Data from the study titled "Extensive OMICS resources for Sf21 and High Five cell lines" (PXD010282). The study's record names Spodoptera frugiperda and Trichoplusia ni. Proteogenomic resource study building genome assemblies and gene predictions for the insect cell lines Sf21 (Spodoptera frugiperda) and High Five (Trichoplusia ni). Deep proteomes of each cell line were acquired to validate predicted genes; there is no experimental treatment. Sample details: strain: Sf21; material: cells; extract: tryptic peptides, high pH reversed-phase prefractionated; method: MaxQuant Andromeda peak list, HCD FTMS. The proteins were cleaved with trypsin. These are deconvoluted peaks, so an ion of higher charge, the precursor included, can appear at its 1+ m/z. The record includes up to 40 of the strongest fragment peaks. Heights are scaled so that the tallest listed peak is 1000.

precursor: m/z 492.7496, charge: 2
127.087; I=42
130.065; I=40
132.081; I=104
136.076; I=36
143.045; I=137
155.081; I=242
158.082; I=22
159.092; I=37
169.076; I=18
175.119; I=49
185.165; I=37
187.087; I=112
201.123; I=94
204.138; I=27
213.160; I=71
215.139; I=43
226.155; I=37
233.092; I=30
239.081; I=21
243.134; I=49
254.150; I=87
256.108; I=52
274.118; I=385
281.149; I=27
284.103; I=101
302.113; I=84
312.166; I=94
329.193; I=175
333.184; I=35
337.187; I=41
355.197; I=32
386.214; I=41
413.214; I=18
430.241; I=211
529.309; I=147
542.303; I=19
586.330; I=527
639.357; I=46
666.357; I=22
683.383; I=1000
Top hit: DWPGVTPGR (firm, 99%)
Calculated monoisotopic mass: 983.4825 Da | Precursor neutral mass: 983.485 Da | Residues whose order the peaks leave open: D1-W2, P7-G8
Matched peaks:
127.087; I=42 "internal PG-CO"
130.065; I=40 "?"
132.081; I=104 "?"
136.076; I=36 "?"
143.045; I=137 "?"
155.081; I=242 "internal PG"
158.082; I=22 "?"
159.092; I=37 "imm. W"
169.076; I=18 "?"
175.119; I=49 "y1"
185.165; I=37 "?"
187.087; I=112 "?"
201.123; I=94 "internal VT"
204.138; I=27 "?"
213.160; I=71 "?"
215.139; I=43 "?"
226.155; I=37 "?"
233.092; I=30 "?"
239.081; I=21 "?"
243.134; I=49 "?"
254.150; I=87 "internal PGV"
256.108; I=52 "?"
274.118; I=385 "a2"
281.149; I=27 "?"
284.103; I=101 "b2-H2O"
302.113; I=84 "b2"
312.166; I=94 "y3-NH3"
329.193; I=175 "y3"
333.184; I=35 "?"
337.187; I=41 "?"
355.197; I=32 "internal PGVT"
386.214; I=41 "?"
413.214; I=18 "y4-NH3"
430.241; I=211 "y4"
529.309; I=147 "y5"
542.303; I=19 "?"
586.330; I=527 "y6"
639.357; I=46 "?"
666.357; I=22 "y7-NH3"
683.383; I=1000 "y7"